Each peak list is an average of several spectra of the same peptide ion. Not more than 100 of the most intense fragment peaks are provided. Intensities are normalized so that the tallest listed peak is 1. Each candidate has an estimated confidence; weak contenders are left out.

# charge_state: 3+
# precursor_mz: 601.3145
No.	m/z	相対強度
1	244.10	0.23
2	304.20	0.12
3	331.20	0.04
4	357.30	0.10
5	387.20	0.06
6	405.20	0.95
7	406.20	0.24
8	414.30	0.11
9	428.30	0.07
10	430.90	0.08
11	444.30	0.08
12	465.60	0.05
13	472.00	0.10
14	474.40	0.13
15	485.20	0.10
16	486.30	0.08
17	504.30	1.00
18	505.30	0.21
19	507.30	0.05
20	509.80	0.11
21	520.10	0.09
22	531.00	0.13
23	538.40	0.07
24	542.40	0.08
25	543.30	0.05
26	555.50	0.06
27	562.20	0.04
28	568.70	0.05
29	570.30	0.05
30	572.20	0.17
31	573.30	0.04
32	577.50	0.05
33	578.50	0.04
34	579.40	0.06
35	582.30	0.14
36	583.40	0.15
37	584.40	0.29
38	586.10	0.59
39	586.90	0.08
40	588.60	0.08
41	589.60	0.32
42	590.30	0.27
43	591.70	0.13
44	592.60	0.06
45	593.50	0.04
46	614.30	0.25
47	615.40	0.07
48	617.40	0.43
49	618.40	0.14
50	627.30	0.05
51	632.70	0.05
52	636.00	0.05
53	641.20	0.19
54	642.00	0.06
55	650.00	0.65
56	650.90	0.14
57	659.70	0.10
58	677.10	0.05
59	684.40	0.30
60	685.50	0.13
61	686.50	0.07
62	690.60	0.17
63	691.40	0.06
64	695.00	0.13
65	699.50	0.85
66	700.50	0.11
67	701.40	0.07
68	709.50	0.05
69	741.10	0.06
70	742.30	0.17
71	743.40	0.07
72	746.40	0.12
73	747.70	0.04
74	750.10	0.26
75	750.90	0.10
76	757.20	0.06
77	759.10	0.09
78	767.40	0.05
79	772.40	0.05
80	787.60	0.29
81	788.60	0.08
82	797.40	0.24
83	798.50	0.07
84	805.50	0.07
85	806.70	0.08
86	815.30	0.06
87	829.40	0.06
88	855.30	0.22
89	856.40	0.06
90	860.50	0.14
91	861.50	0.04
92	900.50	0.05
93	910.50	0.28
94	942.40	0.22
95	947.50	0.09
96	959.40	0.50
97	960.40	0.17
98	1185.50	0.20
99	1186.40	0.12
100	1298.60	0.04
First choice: ATLQAEQLSNELVTER, confident, 99%
Modified residues: none; Calculated monoisotopic mass: 1800.9218 Da; Explained intensity: 52%; Backbone bonds with an ion: 12 of 15; Taxon: Rattus norvegicus; Order not fixed by the main ion series: A1-L3, E15-R16
Peak identities: y2 304.20, y3-H2O 387.20, y3 405.20, y3 M+1 406.20, b4 414.30, b8++ 428.30, b9++ 472.00, y8++ 474.40, b5 485.20, y4 504.30, y4 M+1 505.30, y9++ 531.00, b11-H2O++ 584.40, b6 614.30, b6 M+1 615.40, y5 617.40, y5 M+1 618.40, b12++ 650.00, y11++ 659.70, y12++ 695.00, b13++ 699.50, b7 742.30, b7 M+1 743.40, y6 746.40, b14++ or y13-H2O++ 750.10, y13++ 759.10, b8 855.30, b8 M+1 856.40, y7 860.50, y7 M+1 861.50, b9 942.40, y8 947.50, b11 1185.50, b11 M+1 1186.40, b12 1298.60

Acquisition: The sample was sourced from Rattus norvegicus. Peptides were fragmented with CID. MS2 resolution: low (0.5 m/z tolerance).